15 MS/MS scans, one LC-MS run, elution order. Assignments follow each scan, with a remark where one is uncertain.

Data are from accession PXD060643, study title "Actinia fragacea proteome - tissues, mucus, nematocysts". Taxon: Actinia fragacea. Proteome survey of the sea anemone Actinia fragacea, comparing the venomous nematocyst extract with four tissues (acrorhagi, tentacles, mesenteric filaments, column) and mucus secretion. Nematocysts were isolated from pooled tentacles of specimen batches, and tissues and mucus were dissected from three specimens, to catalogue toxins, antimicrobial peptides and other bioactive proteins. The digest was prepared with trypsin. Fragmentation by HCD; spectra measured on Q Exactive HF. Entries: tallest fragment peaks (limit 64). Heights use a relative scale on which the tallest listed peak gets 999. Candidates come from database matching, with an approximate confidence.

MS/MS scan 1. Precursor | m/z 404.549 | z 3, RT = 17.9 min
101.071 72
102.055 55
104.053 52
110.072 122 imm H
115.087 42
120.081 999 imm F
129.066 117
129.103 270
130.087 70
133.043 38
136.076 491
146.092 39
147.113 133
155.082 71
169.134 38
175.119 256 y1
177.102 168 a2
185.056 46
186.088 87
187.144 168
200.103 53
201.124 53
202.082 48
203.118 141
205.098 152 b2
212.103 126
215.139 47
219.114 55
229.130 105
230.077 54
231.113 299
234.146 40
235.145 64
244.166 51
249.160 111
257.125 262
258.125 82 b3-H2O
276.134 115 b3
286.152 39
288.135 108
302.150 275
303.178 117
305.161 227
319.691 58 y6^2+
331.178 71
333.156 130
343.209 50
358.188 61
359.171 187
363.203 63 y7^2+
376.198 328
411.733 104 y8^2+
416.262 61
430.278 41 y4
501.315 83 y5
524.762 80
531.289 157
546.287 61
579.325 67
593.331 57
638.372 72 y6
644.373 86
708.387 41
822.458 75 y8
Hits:
#1 FGANPSHAVVGR, probability 99%

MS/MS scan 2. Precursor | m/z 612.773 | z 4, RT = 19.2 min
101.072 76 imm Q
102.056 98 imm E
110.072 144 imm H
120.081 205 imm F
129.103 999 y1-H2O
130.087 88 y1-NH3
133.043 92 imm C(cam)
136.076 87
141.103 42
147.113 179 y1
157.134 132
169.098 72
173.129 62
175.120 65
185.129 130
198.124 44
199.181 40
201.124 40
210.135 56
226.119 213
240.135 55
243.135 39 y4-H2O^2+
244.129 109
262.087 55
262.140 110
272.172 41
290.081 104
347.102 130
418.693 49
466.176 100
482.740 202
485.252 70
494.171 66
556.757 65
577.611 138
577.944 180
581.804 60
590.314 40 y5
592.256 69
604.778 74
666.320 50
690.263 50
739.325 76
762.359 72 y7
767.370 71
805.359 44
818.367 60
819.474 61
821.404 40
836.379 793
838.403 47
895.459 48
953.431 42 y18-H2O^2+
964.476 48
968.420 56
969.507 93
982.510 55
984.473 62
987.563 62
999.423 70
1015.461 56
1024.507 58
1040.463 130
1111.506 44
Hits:
#1 IC[+57.0215]NHPKPSN[+0.9840]GGFSC[+57.0215]EGDSVEQK, probability 40%
#2 IC[+57.0215]N[+0.9840]HPKPSNGGFSC[+57.0215]EGDSVEQK, probability 10%
#3 IC[+57.0215]NHPKPSNGGFSC[+57.0215]EGDSVEQK with an M+1 precursor, probability 5%

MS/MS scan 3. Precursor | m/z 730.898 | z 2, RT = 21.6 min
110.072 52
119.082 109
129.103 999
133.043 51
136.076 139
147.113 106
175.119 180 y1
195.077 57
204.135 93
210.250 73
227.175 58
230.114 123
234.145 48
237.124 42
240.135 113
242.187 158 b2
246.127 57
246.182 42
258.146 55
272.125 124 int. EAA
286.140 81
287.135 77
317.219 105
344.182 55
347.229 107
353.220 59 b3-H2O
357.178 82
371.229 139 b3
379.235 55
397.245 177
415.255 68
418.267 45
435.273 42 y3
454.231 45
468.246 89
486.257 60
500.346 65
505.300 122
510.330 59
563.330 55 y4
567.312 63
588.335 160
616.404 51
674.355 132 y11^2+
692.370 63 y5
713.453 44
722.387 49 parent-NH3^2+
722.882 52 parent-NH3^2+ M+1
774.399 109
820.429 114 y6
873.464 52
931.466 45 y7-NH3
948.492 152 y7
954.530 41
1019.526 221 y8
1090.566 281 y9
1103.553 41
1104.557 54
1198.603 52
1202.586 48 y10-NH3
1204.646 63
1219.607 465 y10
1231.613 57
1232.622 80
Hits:
#1 LKEAAQQQ[+0.9840]QFIR, probability 85%
#2 LKEAAQQQQ[+0.9840]FIR, probability 5%
#3 LKEAAQQ[+0.9840]QQFIR, probability 5%

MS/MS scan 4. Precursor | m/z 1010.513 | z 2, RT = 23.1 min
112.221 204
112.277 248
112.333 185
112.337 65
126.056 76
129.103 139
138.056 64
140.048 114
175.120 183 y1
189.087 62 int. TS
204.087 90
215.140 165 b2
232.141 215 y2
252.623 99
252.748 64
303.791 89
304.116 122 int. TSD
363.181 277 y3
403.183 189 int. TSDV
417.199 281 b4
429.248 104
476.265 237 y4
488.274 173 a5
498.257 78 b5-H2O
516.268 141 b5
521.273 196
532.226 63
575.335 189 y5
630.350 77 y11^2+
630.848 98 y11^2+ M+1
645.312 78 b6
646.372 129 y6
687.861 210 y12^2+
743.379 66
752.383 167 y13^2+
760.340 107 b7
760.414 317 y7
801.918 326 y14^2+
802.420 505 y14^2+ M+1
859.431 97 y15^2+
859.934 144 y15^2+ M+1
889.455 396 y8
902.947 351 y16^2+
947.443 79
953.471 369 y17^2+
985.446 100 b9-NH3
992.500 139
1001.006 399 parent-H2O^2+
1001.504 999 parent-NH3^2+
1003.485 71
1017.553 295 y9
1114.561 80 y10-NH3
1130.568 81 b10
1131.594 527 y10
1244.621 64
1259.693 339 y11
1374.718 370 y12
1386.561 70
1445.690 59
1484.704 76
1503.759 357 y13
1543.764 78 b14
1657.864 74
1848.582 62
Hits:
#1 ITSDVEDKNKENAVIMGR with an M+1 precursor, probability 99%

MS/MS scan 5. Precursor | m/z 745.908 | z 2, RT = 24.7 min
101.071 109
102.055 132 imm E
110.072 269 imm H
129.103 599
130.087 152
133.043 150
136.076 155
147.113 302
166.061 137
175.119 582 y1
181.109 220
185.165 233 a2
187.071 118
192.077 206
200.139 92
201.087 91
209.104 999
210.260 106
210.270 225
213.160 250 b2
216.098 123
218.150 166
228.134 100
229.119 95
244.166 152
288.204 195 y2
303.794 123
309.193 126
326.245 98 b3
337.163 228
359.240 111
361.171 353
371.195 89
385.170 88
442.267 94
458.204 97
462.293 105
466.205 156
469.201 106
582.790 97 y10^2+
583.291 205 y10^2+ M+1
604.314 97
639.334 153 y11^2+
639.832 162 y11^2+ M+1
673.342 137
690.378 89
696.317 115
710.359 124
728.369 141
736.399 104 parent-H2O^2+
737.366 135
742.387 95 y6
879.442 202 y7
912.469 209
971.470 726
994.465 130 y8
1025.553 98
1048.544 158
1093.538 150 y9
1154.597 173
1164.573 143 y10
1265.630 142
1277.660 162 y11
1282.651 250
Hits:
#1 VLLAVDHSEHTLR with an M+1 precursor, probability 90%

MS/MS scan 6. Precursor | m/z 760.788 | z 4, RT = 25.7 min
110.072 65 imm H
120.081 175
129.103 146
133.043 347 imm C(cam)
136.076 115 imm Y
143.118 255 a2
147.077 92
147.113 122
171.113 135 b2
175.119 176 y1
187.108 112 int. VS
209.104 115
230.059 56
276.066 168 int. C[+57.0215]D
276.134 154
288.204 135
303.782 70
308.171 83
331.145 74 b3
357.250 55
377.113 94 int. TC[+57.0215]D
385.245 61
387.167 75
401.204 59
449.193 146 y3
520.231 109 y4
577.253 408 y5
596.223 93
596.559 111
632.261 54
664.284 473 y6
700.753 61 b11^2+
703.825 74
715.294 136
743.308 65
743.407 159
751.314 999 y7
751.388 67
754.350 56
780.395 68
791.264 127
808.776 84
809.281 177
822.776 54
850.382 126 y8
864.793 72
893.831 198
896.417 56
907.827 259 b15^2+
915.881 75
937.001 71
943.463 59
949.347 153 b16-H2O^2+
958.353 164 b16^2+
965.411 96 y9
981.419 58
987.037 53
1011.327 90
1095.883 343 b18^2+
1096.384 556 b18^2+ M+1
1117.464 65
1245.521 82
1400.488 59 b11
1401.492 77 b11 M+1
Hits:
#1 AVC[+57.0215]C[+57.0215]SDHIHC[+57.0215]C[+57.0215]PN[-17.0265]GYTC[+57.0215]DVSSGAC[+57.0215]NR, probability 70%

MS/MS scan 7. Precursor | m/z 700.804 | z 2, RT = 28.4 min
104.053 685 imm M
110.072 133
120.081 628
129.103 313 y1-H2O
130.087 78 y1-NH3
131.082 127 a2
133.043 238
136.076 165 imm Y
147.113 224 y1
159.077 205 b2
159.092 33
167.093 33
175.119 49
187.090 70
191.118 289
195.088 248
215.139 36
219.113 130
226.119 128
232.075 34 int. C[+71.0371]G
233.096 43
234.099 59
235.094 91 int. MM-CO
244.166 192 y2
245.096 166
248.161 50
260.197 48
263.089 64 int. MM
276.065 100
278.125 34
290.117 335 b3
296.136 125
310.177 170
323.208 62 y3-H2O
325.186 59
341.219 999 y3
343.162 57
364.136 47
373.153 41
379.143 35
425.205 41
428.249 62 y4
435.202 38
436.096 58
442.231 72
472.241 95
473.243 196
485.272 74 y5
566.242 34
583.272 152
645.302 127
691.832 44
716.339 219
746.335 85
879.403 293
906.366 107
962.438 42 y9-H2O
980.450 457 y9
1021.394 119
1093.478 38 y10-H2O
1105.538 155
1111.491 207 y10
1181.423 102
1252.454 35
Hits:
#1 SAMMSYAC[+71.0371]GSPPK, probability 70%

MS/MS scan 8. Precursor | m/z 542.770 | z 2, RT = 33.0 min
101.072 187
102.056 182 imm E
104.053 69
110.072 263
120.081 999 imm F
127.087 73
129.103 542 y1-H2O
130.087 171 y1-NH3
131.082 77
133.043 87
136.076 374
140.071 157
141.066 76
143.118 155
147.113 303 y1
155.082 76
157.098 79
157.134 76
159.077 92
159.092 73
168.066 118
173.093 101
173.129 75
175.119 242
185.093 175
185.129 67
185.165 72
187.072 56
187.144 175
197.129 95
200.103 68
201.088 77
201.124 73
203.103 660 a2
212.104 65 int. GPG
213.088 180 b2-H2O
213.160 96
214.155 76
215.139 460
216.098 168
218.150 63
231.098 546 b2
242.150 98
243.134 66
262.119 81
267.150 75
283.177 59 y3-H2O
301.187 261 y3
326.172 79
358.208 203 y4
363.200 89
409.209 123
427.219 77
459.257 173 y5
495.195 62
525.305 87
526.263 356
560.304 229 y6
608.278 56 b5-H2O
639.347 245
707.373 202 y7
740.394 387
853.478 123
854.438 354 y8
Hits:
#1 TEFFTTGPGK, probability 99%

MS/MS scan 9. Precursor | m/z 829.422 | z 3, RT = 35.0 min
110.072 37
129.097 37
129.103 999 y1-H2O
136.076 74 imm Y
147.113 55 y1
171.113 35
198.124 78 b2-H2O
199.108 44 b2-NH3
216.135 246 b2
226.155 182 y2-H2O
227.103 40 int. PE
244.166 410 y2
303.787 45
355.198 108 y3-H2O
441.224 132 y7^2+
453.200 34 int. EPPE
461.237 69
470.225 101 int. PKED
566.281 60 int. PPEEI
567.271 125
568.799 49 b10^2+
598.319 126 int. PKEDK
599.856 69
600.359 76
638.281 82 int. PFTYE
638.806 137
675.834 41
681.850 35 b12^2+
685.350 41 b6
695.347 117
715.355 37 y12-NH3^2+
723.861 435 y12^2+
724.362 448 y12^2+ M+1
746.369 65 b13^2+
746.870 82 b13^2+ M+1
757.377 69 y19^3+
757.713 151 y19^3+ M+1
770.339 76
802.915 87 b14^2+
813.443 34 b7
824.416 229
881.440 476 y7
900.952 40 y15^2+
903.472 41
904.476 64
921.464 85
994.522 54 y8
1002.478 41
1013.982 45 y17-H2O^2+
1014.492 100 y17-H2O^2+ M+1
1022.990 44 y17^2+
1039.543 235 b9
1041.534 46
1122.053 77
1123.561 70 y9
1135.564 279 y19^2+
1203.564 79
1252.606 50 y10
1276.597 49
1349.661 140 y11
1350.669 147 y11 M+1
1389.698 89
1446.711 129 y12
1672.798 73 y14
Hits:
#1 SKPKEDKPEPPEEIPFTYEPK with an M+1 precursor, probability 99%

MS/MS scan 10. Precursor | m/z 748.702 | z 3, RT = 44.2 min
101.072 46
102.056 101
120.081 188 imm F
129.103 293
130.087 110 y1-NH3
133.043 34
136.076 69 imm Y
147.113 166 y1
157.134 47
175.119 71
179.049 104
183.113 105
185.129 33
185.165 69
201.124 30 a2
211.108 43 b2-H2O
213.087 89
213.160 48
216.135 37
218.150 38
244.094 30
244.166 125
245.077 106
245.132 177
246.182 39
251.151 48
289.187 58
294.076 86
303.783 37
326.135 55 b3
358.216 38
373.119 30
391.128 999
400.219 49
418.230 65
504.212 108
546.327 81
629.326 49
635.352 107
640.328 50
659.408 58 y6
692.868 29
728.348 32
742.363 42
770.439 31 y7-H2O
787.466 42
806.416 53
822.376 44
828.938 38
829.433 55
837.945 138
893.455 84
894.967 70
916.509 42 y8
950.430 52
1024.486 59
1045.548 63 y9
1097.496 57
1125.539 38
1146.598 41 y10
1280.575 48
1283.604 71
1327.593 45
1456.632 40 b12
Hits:
#1 DLN[-17.0265]YSDFLFTEQERGVSIK, probability 35%

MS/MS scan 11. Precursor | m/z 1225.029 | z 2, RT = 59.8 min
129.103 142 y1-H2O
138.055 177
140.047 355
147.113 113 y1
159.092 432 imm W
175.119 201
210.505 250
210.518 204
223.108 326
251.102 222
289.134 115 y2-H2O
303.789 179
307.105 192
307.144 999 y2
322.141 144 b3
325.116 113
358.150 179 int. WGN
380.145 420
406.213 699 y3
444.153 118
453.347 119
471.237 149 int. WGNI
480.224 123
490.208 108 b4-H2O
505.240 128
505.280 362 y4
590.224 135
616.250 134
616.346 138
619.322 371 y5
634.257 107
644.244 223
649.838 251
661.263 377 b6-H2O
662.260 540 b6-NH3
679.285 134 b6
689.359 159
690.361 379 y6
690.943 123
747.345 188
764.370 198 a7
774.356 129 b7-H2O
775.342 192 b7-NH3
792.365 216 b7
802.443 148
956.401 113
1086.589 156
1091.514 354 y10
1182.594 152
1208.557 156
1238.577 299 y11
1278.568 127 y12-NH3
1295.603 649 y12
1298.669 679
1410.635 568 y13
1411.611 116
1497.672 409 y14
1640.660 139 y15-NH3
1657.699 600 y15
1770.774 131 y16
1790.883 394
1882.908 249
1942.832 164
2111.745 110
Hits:
#1 YGTWGNIC[+57.0215]SN[+0.9840]GFGTNEANVVC[+57.0215]K, probability 99%

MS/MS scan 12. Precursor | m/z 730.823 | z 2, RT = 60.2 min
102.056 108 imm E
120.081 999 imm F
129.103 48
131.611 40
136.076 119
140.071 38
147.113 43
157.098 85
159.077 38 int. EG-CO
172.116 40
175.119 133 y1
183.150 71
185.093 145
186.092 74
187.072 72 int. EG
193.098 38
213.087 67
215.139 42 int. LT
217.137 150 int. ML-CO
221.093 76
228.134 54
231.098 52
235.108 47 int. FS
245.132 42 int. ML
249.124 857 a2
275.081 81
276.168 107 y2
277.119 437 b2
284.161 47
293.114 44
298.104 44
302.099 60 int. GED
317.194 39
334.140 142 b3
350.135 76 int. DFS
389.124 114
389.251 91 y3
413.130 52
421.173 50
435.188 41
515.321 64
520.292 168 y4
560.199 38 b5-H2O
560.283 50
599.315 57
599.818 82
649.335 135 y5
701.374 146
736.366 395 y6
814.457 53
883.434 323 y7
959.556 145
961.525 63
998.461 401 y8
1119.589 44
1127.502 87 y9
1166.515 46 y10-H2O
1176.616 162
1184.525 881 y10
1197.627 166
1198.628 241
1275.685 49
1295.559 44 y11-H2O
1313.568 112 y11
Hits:
#1 FEGEDFSEMLTR, probability 99%

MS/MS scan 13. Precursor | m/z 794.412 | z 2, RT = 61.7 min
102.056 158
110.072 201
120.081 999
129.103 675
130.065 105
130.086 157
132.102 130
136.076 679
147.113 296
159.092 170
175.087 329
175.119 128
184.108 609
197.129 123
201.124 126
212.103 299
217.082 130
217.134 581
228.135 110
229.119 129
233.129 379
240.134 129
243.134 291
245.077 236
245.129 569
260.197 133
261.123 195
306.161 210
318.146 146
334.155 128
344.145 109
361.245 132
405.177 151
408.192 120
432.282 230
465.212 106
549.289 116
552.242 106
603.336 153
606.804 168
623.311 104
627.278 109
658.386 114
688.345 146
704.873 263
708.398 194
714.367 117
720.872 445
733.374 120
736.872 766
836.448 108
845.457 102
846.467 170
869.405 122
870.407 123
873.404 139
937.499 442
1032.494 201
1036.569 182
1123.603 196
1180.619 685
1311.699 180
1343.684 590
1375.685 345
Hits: not identified

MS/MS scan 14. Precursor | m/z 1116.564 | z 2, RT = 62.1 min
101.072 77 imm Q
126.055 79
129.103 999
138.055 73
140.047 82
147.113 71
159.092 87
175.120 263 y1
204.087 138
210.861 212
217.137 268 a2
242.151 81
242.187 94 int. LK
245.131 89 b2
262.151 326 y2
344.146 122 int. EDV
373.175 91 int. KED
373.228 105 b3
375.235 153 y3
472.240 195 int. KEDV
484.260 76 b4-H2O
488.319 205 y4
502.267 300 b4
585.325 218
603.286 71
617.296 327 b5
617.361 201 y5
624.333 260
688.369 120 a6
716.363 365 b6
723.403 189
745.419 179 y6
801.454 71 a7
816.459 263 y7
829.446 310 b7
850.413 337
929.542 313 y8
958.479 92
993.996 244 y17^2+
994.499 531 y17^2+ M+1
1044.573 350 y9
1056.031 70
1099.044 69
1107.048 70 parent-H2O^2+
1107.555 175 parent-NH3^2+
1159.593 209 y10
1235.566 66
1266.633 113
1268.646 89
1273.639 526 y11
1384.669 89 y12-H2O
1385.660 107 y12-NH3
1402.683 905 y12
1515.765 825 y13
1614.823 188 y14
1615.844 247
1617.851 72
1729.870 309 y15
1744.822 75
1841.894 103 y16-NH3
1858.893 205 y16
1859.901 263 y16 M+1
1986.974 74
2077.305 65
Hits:
#1 MLKEDVIENDDLAQELISR with an M+1 precursor, probability 99%

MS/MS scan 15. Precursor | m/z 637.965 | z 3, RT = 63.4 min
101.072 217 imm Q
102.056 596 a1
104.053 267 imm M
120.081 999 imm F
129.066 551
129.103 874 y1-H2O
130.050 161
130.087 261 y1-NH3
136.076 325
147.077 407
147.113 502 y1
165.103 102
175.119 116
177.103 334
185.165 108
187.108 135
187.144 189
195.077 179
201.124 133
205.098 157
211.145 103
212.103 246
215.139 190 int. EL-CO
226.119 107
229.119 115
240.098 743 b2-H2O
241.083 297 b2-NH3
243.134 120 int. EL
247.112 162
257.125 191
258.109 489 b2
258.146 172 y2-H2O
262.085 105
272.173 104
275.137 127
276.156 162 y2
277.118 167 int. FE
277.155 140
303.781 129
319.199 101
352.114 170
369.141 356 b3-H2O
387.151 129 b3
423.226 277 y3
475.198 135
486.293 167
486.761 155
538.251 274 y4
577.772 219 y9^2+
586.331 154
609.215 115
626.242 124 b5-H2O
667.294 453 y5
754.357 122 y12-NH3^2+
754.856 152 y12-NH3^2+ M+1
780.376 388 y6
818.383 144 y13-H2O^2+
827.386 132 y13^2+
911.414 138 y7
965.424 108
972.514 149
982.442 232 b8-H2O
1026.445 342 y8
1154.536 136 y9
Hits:
#1 EQEQELKDMLEDFEK with an M+1 precursor, probability 99%